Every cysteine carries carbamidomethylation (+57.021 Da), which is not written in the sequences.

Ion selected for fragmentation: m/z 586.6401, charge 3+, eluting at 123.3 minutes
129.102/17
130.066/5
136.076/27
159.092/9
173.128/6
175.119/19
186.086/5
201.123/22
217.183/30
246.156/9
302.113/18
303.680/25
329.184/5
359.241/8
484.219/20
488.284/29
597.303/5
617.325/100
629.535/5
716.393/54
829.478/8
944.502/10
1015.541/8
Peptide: WDISIQADLVEEIAR
Certainty: 99%
Modifications: none
Formula: C78H124N20O26
Calculated monoisotopic mass: 1756.8996 Da
Error: -0.6 ppm
Cleavages seen: 10 of 14
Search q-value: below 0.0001
Source protein: Phenylalanine--tRNA ligase beta subunit (pheT, Q8CWX2)
Residues: 458-472
Species: Streptococcus mutans
Observed mass: 1756.898 Da
Order taken from the database: W1-D2, I3-Q6
Ion assignments: 617.325 [y5] | 716.393 [y6] | 488.284 [y4] | 201.123 [int IS] | 484.219 [b4-H2O] | 175.119 [y1] | 302.113 [b2] | 944.502 [y8] | 246.156 [y2] | 159.092 [W immonium] | 829.478 [y7] | 1015.541 [y9] | 359.241 [y3] | 173.128 [int IS-CO] | 329.184 [int SIQ] | 597.303 [b5-H2O]

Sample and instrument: The sample is from Streptococcus mutans serotype C. Sample conditions: material: cytoplasmic membrane; medium: Terleckyj defined medium; genotype: wild type. The sample was digested using trypsin. What were the spectra measured on? Q Exactive HF.